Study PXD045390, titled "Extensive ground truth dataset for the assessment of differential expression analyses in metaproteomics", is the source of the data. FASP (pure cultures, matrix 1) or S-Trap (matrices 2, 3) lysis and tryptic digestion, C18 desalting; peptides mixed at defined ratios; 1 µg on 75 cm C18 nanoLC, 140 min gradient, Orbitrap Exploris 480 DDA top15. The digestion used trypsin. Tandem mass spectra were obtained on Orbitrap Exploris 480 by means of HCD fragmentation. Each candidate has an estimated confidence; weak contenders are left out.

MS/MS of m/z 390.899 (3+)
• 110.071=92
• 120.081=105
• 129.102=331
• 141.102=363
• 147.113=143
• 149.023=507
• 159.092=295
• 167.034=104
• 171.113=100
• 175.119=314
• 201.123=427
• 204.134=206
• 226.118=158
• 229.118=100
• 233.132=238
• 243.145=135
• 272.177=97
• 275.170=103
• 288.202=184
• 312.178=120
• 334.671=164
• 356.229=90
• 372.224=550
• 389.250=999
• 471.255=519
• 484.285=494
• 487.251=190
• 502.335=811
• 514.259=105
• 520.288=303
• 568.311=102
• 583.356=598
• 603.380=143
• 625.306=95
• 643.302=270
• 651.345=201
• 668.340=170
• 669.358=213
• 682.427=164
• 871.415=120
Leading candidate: NKIDPTLTLR
Chance of being right: 99%
Modifications: none | Explained intensity: 49% | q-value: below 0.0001
Matched peaks:
• 110.071=92 (none)
• 120.081=105 (none)
• 129.102=331 (none)
• 141.102=363 (none)
• 147.113=143 (none)
• 149.023=507 (none)
• 159.092=295 (none)
• 167.034=104 (none)
• 171.113=100 (none)
• 175.119=314 (y1)
• 201.123=427 (ID-CO internal)
• 204.134=206 (none)
• 226.118=158 (b2-NH3)
• 229.118=100 (ID internal)
• 233.132=238 (none)
• 243.145=135 (b2)
• 272.177=97 (none)
• 275.170=103 (none)
• 288.202=184 (y2)
• 312.178=120 (none)
• 334.671=164 (none)
• 356.229=90 (b3)
• 372.224=550 (y3-NH3)
• 389.250=999 (y3)
• 471.255=519 (b4)
• 484.285=494 (none)
• 487.251=190 (none)
• 502.335=811 (y4)
• 514.259=105 (none)
• 520.288=303 (none)
• 568.311=102 (b5)
• 583.356=598 (none)
• 603.380=143 (y5)
• 625.306=95 (none)
• 643.302=270 (none)
• 651.345=201 (b6-H2O)
• 668.340=170 (none)
• 669.358=213 (b6)
• 682.427=164 (y6-H2O)
• 871.415=120 (none)
Another precursor seems to contribute: IRVDVVDPAGK, charge 3, m/z 390.23; its peaks: y1 147.113, y2 204.134, y3 275.170, b4 484.285, y5 487.251, b5 583.356